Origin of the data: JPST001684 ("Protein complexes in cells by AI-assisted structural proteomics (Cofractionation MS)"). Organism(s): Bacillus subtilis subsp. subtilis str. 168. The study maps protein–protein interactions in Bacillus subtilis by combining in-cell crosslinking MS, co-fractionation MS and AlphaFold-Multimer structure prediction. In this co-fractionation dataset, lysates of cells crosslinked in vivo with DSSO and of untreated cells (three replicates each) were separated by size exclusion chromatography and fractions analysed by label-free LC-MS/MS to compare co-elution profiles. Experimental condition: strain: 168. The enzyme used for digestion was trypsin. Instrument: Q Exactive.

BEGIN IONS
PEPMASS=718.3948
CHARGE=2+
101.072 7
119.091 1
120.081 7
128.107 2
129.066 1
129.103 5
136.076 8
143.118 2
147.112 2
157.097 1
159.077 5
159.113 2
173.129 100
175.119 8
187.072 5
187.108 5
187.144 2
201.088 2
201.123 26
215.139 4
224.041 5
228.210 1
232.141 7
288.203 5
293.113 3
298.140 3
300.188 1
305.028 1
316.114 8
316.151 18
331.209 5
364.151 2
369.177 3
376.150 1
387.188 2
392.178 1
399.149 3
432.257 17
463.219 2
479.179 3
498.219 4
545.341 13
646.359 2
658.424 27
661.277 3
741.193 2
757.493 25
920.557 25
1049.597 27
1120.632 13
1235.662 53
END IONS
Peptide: no peptide assigned
Precursor neutral mass: 1434.775 Da